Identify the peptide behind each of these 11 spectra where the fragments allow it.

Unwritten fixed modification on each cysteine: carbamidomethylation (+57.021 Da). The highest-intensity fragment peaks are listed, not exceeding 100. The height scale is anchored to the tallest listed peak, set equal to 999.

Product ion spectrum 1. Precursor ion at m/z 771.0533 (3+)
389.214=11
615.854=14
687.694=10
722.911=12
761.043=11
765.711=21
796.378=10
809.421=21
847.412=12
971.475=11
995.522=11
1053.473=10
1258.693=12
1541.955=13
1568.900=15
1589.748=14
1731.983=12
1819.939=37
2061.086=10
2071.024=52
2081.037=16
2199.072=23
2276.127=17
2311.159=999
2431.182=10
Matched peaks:
* 389.214 = y3
* 971.475 = y16^2
* 1053.473 = y8
* 1258.693 = b12
* 2311.159 = precursor
Match: LQGAHLTSILSHEEQMFVN[Deamidated]R (about even, 55%); something unlisted (about even, 45%)

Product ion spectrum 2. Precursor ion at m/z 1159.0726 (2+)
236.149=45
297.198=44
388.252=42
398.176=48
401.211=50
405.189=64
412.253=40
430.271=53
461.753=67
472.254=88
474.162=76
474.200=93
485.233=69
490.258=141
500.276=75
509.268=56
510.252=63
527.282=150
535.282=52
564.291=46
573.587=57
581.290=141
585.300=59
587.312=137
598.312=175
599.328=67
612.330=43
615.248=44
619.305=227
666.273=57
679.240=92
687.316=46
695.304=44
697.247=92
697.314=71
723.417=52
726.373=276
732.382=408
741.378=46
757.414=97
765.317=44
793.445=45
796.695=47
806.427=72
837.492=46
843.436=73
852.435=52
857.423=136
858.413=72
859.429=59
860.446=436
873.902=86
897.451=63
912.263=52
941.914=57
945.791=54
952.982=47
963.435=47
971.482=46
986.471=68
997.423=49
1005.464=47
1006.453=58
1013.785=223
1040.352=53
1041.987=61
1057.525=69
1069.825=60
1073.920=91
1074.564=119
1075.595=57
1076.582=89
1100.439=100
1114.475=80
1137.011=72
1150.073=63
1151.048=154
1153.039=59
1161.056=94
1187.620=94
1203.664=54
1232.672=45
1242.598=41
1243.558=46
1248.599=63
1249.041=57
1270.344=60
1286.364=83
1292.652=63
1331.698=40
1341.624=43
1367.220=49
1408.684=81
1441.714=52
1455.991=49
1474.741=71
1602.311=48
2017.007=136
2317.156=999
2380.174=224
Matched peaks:
* 412.253 = internal ALNL
* 472.254 = y4-H2O
* 490.258 = y4
* 509.268 = b5-H2O
* 510.252 = b5-NH3
* 527.282 = b5
* 581.290 = b6-NH3
* 598.312 = b6
* 619.305 = y5
* 726.373 = b7
* 732.382 = y6
* 843.436 = y7-NH3
* 857.423 = b8
* 860.446 = y7
* 986.471 = b9
* 1057.525 = y18-NH3^2
* 1074.564 = y9
* 1150.073 = precursor-H2O^2
* 1243.558 = b11
* 1331.698 = y11
Match: DALNLAQMQ[Deamidated]EQTLQLEQQSK (more likely than not, 70%); DALNLAQMQEQTLQLEQQSK with an M+1 precursor (less likely, 15%); DALNLAQMQEQ[Deamidated]TLQLEQQSK (less likely, 10%)

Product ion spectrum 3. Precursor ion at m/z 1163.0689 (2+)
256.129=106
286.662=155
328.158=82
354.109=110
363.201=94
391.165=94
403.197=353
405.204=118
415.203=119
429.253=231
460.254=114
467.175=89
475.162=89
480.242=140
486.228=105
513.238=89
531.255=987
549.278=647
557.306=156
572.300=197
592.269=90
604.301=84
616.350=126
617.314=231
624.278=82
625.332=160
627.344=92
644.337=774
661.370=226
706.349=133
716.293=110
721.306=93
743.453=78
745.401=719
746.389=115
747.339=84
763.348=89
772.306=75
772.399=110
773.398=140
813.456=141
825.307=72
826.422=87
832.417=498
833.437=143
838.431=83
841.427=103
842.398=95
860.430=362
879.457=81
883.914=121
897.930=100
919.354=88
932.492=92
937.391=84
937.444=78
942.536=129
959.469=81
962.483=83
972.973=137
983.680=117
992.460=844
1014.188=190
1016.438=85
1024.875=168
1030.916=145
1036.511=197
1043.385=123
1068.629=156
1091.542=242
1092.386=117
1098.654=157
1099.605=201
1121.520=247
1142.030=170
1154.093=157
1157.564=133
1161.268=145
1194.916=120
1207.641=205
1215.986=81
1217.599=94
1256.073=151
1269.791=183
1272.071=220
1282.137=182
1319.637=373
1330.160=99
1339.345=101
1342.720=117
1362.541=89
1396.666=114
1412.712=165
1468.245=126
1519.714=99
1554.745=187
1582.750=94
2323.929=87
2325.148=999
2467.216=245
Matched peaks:
* 256.129 = b3
* 363.201 = y3
* 403.197 = b4
* 460.254 = internal AFQI
* 513.238 = b5-H2O
* 531.255 = b5
* 549.278 = y4
* 644.337 = b6
* 745.401 = y6
* 772.399 = b7
* 832.417 = y7
* 841.427 = b8-H2O
* 842.398 = b8-NH3
* 897.930 = y15^2
* 992.460 = y8
* 1091.542 = y9
* 1121.520 = b10
* 1217.599 = b11-NH3
* 1319.637 = y11
Match: [Delta:H(2)C(2)]-SAAFQIQSFDIVCSPVWTSR (highly likely, 90%)

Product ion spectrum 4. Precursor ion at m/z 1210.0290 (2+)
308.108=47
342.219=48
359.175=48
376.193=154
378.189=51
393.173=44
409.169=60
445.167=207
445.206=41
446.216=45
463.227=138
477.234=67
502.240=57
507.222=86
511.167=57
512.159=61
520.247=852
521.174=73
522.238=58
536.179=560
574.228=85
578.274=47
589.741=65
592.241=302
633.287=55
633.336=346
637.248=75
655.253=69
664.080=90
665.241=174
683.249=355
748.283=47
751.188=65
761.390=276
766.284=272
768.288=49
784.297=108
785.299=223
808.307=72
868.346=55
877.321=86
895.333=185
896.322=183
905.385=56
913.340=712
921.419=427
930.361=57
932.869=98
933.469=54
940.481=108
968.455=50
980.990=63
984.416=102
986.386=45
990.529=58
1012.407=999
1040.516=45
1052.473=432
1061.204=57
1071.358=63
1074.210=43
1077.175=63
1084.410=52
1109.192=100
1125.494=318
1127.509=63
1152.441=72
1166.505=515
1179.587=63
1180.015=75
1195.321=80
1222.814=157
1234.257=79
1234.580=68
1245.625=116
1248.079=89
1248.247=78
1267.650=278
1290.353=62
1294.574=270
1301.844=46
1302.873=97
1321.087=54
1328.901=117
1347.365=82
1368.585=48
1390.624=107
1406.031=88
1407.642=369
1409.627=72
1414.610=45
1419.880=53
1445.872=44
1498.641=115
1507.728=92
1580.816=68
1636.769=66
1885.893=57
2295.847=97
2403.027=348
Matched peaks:
* 308.108 = internal CF
* 376.193 = y3
* 463.227 = y4
* 477.234 = internal FTEV
* 502.240 = y5-H2O
* 520.247 = y5
* 536.179 = b4
* 633.336 = y6
* 655.253 = a5
* 665.241 = b5-H2O
* 683.249 = b5
* 761.390 = y7
* 766.284 = b6-H2O
* 784.297 = b6
* 895.333 = b7-H2O
* 913.340 = b7
* 921.419 = y8
* 984.416 = a8
* 1012.407 = b8
* 1052.473 = y9
* 1125.494 = b9
* 1166.505 = y10
* 1294.574 = y11
* 1390.624 = y12-NH3
* 1407.642 = y12
* 1498.641 = b12
Match: [Delta:H(2)C(2)]-EGYCFTEVLQNMCQIGSSNR (highly likely, 90%)

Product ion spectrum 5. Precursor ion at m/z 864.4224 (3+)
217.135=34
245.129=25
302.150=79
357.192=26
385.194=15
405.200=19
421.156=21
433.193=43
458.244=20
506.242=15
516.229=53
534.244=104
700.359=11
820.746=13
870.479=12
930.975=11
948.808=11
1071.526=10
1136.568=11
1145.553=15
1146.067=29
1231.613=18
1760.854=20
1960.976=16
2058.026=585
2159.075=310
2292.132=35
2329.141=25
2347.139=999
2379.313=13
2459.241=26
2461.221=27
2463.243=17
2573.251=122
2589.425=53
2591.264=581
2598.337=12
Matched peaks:
* 217.135 = a2
* 245.129 = b2
* 302.150 = b3
* 405.200 = a4
* 433.193 = b4
* 516.229 = b5-H2O
* 534.244 = b5
* 820.746 = y21^3
* 1071.526 = y18-NH3^2
* 1136.568 = y19-H2O^2
* 1145.553 = y19^2
* 1760.854 = y14
* 1960.976 = y16
* 2058.026 = y17
* 2159.075 = y18
* 2329.141 = y20-H2O
* 2347.139 = y20
* 2591.264 = precursor
Match: MIGMTPTVIAVHYLDETEQWEK (highly likely, 90%)

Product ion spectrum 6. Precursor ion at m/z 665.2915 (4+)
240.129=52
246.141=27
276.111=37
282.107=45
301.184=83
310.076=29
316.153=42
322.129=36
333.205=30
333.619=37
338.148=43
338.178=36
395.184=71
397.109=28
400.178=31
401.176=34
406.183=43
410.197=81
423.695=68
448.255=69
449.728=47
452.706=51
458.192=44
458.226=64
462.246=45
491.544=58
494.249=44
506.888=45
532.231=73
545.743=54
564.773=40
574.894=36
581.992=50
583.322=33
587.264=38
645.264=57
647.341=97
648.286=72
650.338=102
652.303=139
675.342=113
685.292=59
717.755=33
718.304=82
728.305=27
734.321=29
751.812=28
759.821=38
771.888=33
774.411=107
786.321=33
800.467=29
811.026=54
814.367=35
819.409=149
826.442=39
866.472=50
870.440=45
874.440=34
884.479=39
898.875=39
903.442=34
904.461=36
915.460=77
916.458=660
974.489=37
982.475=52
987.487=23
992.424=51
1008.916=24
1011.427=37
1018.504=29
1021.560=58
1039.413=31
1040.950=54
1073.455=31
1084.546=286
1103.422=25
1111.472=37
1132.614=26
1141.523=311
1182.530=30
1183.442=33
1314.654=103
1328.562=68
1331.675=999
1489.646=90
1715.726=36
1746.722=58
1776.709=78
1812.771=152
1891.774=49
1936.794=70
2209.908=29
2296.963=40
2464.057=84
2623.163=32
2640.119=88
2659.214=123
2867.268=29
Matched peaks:
* 301.184 = y3
* 322.129 = b6-H2O^2
* 423.695 = b8^2
* 448.255 = y4
* 532.231 = b5
* 650.338 = y6
* 718.304 = b7
* 1141.523 = y10
* 1715.726 = y14
* 1812.771 = y15
* 2464.057 = y21
Match: GHAEHEGKPYCNHPCYAAMFGPK (highly likely, 90%)

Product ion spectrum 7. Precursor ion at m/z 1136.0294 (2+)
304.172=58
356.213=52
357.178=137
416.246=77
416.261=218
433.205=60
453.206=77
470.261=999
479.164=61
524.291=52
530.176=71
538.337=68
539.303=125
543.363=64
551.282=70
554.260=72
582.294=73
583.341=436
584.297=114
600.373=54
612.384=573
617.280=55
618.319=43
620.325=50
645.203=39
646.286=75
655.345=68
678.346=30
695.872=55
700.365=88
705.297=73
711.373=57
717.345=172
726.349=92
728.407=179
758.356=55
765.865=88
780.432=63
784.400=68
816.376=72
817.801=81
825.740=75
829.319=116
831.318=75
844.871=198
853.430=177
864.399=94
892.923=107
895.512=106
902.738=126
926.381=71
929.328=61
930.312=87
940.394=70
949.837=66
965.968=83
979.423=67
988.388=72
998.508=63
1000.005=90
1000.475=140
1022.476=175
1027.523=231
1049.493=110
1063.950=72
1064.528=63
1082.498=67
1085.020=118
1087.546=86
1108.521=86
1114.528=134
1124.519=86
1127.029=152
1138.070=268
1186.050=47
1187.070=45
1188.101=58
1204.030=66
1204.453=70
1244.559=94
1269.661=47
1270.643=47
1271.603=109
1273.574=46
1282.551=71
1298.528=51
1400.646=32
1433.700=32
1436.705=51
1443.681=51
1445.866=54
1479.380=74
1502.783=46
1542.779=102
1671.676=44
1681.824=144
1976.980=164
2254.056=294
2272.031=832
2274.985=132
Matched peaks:
* 357.178 = b3
* 416.261 = y3
* 470.261 = b4
* 583.341 = b5
* 612.384 = y5
* 726.349 = b6-NH3
* 844.871 = y14^2
* 853.430 = b7-H2O
* 1000.475 = b8
* 1022.476 = y17^2
* 1027.523 = y9
* 1127.029 = precursor-H2O^2
* 1244.559 = b10
* 1271.603 = y11
* 1400.646 = y12
* 1671.676 = y14-NH3
Match: NIELICQEN[Deamidated]EGENDPVLQR (highly likely, 90%)

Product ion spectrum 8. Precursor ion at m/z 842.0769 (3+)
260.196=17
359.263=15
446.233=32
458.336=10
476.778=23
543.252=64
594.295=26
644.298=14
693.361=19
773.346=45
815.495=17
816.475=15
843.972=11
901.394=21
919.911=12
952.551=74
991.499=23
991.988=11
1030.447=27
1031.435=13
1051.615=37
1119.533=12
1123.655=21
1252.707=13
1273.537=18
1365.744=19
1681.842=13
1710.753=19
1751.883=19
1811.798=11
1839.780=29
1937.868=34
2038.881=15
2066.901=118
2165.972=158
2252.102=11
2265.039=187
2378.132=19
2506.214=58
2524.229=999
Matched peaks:
* 260.196 = y2
* 359.263 = y3
* 458.336 = y4
* 476.778 = y8^2
* 543.252 = b5
* 644.298 = b6
* 773.346 = b7
* 815.495 = y7
* 901.394 = b8
* 919.911 = b17^2
* 952.551 = y8
* 991.499 = y18^2
* 1030.447 = b9
* 1051.615 = y9
* 1273.537 = b12
* 1365.744 = y13
* 1751.883 = y16
* 1937.868 = b18
* 2066.901 = b19
* 2165.972 = b20
* 2265.039 = b21
* 2378.132 = b22
* 2524.229 = precursor
Match: VGDRN[Deamidated]TEQEEGGEAVHEVEVVIK (highly likely, 90%)

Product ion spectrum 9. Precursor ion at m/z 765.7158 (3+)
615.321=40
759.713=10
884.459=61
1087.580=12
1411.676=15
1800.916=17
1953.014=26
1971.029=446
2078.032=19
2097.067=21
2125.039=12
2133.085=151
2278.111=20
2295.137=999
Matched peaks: nothing assigned
Match: none found

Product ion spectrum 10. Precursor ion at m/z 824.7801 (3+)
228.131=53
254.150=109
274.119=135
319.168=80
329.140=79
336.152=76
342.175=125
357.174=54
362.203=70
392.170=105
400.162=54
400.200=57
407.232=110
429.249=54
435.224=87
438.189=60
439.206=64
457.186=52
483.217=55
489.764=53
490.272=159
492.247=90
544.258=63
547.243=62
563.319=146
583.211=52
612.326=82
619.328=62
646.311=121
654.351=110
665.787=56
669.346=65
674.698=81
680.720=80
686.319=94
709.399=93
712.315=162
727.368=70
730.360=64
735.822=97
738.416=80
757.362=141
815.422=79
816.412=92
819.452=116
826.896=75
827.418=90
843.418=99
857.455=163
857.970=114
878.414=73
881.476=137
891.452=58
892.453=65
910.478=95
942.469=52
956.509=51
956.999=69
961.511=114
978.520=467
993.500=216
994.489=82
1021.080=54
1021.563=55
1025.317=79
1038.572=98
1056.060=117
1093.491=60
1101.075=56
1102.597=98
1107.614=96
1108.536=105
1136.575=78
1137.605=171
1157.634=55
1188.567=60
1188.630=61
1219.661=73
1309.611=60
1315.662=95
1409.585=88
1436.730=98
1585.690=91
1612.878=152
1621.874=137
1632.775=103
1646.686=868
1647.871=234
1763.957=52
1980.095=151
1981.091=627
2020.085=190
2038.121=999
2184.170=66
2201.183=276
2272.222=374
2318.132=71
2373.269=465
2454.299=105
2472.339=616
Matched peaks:
* 881.476 = b17-H2O^2
* 1102.597 = y11-H2O
* 1137.605 = b11
* 1157.634 = y22^2
* 1980.095 = b19
* 2472.339 = precursor
Match: ASGNPKPSVIWSKKGELISTSSAK (about even, 40%); something unlisted (about even, 60%)

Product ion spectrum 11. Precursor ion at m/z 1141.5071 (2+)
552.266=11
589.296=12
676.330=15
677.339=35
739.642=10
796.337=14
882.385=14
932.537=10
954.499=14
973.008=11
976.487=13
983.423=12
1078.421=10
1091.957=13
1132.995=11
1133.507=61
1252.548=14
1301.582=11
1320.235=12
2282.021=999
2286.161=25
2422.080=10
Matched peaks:
* 552.266 = y4
* 589.296 = b6
* 676.330 = b7
* 796.337 = y6
* 1132.995 = precursor-NH3^2
* 2282.021 = precursor
Match: PLSSGFSPEEAQQQDEEFEK (about even, 60%); something unlisted (about even, 40%)

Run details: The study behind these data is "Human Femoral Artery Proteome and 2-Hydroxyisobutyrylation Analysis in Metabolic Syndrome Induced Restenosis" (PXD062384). In terms of species, the sample is from Homo sapiens. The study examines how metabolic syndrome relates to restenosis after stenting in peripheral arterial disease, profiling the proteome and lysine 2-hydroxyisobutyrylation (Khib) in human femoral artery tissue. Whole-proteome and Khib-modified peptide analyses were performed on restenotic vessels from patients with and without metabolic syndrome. Digested with trypsin. Analysis was carried out on timsTOF Pro. Peaks come from MaxQuant's processed lists, in which most multiply charged fragments are given as 1+.